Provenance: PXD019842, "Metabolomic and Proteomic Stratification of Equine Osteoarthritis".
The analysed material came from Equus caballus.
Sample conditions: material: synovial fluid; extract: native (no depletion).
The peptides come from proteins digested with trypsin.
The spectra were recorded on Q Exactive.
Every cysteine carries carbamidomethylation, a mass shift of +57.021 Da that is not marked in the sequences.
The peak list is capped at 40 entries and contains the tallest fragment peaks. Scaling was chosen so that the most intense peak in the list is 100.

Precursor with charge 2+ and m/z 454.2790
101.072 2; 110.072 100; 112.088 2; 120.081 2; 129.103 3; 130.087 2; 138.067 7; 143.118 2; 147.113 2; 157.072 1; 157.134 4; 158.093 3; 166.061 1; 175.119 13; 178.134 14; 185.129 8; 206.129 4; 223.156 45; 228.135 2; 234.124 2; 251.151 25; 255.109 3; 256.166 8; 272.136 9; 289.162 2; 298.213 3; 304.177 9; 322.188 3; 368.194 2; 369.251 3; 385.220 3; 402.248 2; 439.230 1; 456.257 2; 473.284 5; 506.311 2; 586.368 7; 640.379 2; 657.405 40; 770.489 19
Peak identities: 110.072 H immonium, 223.156 a2, 657.405 y6, 251.151 b2, 770.489 y7, 175.119 y1, 304.177 b3-H2O, 272.136 y2-NH3, 185.129 int(LA), 256.166 int(ALA), 586.368 y5, 473.284 y4, 157.134 int(LA-CO), 298.213 int(LAL), 158.093 y1-NH3, 369.251 int(LALA), 385.220 y3-NH3, 322.188 b3, 640.379 y6-NH3, 112.088 R-NH3 immonium, 402.248 y3, 228.135 int(LN), 456.257 y4-NH3, 289.162 y2, 506.311 b5
Shortlist:
1) HLALALNR, high, 99%
Molecular formula: C40H70N14O10 | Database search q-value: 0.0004 | Protein's organism: Equus caballus | Observed mass: 906.543 Da | Peptide ends: one end was not made by the enzyme